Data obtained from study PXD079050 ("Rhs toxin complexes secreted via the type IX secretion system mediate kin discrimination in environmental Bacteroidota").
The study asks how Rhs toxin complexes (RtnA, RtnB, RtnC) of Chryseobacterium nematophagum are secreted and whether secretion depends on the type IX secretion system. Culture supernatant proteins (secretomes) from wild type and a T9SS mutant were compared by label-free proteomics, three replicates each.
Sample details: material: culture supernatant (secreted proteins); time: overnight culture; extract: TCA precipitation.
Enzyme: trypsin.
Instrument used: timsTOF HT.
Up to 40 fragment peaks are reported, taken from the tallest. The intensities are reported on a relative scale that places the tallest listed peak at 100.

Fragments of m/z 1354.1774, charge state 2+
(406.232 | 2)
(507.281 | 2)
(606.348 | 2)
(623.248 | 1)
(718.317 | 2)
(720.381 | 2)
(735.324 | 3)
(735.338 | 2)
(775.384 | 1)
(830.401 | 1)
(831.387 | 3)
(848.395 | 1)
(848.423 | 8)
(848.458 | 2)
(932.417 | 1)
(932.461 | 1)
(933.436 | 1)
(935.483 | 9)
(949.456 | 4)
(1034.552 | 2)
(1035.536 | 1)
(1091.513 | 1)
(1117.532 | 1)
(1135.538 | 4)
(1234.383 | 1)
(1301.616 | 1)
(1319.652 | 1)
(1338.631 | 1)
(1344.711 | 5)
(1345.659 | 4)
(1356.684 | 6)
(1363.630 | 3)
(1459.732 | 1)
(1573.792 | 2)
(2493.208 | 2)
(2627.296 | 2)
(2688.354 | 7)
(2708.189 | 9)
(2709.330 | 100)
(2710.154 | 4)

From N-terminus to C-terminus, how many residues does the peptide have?
Residue count: 24.

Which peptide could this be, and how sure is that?
YSQNELLTWNNPNVVSQNVTTASK
Match confidence: 0.99

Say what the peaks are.
y4+ at 406.232, y5+ at 507.281, y6+ at 606.348, b6-NH3+ at 718.317, y7+ at 720.381, b6+ at 735.338, b7-H2O+ at 830.401, b7-NH3+ at 831.387, b7+ at 848.423, y8+ at 848.458, y9+ at 935.483, b8+ at 949.456, y10+ at 1034.552, b9-H2O+ at 1117.532, b9+ at 1135.538, y13+ at 1344.711, p-NH3++ at 1345.659, b11+ at 1363.630

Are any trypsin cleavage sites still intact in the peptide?
None.